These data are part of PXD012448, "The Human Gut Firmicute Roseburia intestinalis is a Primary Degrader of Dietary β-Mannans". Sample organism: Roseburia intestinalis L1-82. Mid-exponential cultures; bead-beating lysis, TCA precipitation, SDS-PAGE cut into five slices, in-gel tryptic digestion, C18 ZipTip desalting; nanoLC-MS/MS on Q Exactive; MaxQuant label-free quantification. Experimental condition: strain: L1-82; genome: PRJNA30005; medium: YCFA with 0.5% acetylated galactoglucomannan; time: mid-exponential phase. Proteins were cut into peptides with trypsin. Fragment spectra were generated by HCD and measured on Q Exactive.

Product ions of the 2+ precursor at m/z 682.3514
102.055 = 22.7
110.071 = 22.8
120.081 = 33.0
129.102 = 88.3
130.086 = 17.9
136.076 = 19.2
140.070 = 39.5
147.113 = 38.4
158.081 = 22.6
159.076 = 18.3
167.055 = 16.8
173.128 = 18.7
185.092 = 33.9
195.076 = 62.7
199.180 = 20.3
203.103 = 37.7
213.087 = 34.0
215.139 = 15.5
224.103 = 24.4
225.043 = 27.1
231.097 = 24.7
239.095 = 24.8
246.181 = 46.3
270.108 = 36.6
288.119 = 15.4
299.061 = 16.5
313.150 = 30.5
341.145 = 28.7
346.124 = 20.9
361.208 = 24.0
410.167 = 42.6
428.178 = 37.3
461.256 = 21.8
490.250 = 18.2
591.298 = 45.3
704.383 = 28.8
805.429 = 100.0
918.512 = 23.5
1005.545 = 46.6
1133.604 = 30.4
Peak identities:
102.055	a1
129.102	y1-H2O
130.086	y1-NH3
147.113	y1
159.076	TG internal
203.103	a2
213.087	b2-H2O
215.139	IT internal
231.097	b2
246.181	y2
270.108	b3-H2O
288.119	b3
341.145	b4-H2O
346.124	TED internal
361.208	y3
428.178	b5-H2O
490.250	y4
591.298	y5
704.383	y6
805.429	y7
918.512	y8
1005.545	y9
1133.604	y11
Best candidate: ETGASITLTEDVK
Assignment confidence: 99%
Competing matches: none
Molecular formula: C57H98N14O24 | Calculated monoisotopic mass: 1362.6878 Da | Precursor error: +0.3 ppm | Matched intensity: 63% | Bond coverage: 11 of 12 | Source protein: Ornithine carbamoyltransferase (argF, C7G5Q1) | Taxon: Roseburia intestinalis